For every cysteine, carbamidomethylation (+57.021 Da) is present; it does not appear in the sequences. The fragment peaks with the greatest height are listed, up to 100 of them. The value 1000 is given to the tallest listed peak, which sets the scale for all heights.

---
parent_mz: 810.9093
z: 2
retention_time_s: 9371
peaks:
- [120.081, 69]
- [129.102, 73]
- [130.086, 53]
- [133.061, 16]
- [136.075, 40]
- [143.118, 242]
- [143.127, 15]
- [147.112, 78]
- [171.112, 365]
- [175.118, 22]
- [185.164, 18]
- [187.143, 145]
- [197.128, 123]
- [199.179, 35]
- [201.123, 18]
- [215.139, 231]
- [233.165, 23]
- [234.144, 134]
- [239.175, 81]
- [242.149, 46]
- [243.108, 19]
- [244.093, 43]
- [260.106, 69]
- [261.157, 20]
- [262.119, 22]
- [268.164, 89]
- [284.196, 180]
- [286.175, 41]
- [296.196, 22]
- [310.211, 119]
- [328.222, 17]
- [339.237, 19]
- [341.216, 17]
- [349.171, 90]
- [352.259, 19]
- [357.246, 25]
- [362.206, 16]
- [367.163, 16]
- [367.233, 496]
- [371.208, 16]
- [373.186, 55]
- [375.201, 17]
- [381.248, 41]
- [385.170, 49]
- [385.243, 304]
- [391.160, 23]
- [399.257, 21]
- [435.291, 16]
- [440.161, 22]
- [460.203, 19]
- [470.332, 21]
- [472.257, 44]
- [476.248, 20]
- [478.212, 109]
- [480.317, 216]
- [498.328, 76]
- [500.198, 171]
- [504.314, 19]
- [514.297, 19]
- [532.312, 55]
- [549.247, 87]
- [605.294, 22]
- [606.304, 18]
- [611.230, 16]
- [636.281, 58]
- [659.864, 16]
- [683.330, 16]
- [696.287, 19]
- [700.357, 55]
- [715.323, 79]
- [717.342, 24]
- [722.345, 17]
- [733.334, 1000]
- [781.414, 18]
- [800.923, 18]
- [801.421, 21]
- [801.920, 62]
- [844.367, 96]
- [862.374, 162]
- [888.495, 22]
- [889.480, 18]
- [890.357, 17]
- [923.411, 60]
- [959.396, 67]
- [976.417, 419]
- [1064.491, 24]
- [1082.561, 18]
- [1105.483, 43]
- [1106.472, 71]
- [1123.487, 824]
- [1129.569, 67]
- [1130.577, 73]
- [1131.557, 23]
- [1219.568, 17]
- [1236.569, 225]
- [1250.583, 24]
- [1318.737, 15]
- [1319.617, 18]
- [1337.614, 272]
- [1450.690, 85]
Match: AVITLFNEPSAEDSK [firm]
Mods: none
Molecular formula: C71H113N17O26
Backbone bonds with an ion: 13 of 14
Protein match: Exosome complex component 10 (EXOSC10, Q01780)
Stretches of unproven order: A1-V2
What each peak is: y1 147.112, y2 234.144, y3 349.171, y4 478.212, y5 549.247, y6 636.281, y7 733.334, y8 862.374, y9 976.417, y10 1123.487, y11 1236.569, y12 1337.614, y13 1450.690, b2 171.112, b3 284.196, b4 385.243, b5 498.328, y1-H2O 129.102, y1-NH3 130.086, y4-H2O 460.203, y7-H2O 715.323, y8-H2O 844.367, y9-NH3 959.396, y10-H2O 1105.483, y12-H2O 1319.617, y13-NH3 2+ 717.342, b4-H2O 367.233, b5-H2O 480.317, a2 143.118, a4 357.246, a5 470.332, internal-IT-CO 187.143, internal-IT-H2O 197.128, internal-IT 215.139, internal-LF-CO 233.165, internal-NE 244.093, internal-LF 261.157, internal-FN 262.119, internal-ITL-H2O 310.211, internal-ITL 328.222, internal-TLF 362.206, internal-LFN 375.201, internal-EPSA 385.170, internal-FNE 391.160, internal-TLFN 476.248, internal-PSAED 500.198, imm(F) 120.081

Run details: organism=Homo sapiens. The spectra were recorded with HCD fragmentation.